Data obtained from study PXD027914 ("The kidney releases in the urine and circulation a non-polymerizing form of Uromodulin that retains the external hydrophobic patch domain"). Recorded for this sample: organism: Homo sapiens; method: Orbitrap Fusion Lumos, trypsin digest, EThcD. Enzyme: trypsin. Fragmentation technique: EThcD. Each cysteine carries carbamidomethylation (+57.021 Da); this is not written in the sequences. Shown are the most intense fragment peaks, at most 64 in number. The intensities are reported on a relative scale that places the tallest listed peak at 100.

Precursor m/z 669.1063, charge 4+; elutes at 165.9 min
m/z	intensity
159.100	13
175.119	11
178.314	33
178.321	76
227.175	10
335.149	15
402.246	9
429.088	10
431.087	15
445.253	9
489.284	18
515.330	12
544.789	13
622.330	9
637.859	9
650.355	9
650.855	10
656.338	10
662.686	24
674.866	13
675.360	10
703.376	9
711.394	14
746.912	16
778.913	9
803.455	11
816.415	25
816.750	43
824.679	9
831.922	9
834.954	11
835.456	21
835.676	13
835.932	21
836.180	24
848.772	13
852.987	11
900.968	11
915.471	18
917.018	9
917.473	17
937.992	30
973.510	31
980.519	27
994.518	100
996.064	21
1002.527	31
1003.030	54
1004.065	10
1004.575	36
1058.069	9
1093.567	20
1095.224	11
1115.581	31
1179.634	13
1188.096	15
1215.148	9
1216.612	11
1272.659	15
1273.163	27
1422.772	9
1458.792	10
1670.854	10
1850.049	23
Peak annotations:
* 227.18 = b2
* 445.25 = z4
* 489.28 = c5
* 544.79 = z10++
* 703.38 = c7
* 816.42 = y23+++
* 816.75 = y23+++ isotope
* 848.77 = c24+++
* 915.47 = y8-NH3
* 937.99 = y17++
* 994.52 = y18++
* 1058.07 = c20++
* 1093.57 = z20++
* 1115.58 = c21++
* 1179.63 = c22++
* 1215.15 = c23++
* 1216.61 = y11-NH3
* 1272.66 = c24++
* 1273.16 = c24++ isotope
* 1422.77 = b14-H2O
Candidate: ILGMGDVLSLIEQAEATLDKDKADK, 90%
Calculated mass: 2672.3942 Da
Precursor mass error: +0.7 ppm
Backbone bonds with an ion: 10 of 24